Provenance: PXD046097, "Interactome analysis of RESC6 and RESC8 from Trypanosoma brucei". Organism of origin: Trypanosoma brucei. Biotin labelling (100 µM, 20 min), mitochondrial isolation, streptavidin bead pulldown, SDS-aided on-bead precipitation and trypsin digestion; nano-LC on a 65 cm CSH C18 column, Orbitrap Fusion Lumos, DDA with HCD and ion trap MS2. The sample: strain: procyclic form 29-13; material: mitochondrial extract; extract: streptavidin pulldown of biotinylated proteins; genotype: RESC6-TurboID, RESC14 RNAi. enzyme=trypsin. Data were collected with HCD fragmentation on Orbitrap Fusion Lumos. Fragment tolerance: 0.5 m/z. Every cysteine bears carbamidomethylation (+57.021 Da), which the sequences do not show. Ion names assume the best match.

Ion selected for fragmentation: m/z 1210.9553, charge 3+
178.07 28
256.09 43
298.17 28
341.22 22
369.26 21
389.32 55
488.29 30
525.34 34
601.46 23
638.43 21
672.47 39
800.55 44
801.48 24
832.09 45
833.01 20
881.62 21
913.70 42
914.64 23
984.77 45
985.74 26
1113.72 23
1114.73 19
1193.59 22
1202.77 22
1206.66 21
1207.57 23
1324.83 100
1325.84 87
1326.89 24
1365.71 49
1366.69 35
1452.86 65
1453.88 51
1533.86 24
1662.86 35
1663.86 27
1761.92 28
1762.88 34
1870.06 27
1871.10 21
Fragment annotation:
* 389.32 = y3
* 488.29 = y4
* 601.46 = y5
* 672.47 = y6
* 800.55 = y7
* 913.70 = y8
* 984.77 = y9
* 1113.72 = y10
* 1324.83 = y12
* 1452.86 = y13
* 1870.06 = y17
* 256.09 = b3
* 369.26 = b4
* 525.34 = b6
* 638.43 = b7
* 1365.71 = b13
* 1533.86 = b15
* 1662.86 = b16
* 832.09 = b16^2+
* 1761.92 = b17
* 881.62 = b17^2+
* 341.22 = a4
* 801.48 = y7 isotope
* 914.64 = y8 isotope
* 985.74 = y9 isotope
* 1114.73 = y10 isotope
* 1325.84 = y12 isotope
* 1366.69 = b13 isotope
* 1453.88 = y13 isotope
* 1663.86 = b16 isotope
* 1762.88 = b17 isotope
* 1871.10 = y17 isotope
Rank 1: SPAIGVIAAHQCCPAEVGSCLQNPEALQALVTLR, probability 90%
Monoisotopic mass: 3629.8116 Da
Bond coverage: 18 of 33
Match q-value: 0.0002
Species: Trypanosoma brucei
Residues whose order the peaks leave open: S1-A3, G5-V6, A8-C13, P14-A15, G18-L21, N23-P24, T32-R34